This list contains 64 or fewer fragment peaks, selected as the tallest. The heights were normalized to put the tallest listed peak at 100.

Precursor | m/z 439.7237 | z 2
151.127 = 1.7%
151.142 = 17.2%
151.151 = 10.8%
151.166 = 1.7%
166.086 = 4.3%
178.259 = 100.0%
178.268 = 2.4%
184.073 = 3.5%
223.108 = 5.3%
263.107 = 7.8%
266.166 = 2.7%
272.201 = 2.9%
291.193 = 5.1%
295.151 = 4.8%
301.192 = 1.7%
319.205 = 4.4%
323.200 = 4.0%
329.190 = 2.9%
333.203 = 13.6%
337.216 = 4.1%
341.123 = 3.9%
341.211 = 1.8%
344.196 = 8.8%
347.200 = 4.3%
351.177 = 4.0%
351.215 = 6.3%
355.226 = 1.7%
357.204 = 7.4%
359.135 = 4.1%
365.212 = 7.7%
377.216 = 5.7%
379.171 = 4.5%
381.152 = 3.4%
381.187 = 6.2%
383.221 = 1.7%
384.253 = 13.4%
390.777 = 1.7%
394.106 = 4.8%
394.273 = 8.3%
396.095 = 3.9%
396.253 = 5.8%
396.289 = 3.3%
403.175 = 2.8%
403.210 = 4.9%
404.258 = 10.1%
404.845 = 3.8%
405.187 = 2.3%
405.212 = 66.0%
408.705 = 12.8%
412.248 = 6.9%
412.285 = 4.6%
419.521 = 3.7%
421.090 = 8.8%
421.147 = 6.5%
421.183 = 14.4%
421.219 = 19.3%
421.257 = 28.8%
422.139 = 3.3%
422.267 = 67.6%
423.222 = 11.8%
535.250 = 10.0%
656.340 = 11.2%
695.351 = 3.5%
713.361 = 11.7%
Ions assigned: 166.086 -> y1 | 223.108 -> y2 | 535.250 -> y6 | 344.196 -> b3 | 656.340 -> b7 | 713.361 -> b8 | 695.351 -> b8-H2O
Ranking:
* FPVGPGTGF [high]
Molecular formula: C43H59N9O11; Error: -0.6 ppm; Intensity explained: 9%; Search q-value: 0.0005; Protein match: Derlin-1 (DERL1, Q9BUN8); Taxon: Homo sapiens; Stretches of unproven order: F1-V3, G4-T7

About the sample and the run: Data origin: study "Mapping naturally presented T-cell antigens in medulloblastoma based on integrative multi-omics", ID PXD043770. The sample was sourced from Homo sapiens. Sample conditions: material: brain tumor tissue; clinical group: medulloblastoma; extract: HLA class I immunoprecipitation (W6/32). The peptides were analyzed without enzymatic digestion. Mass spectrometer Orbitrap Fusion Lumos, fragmentation CID.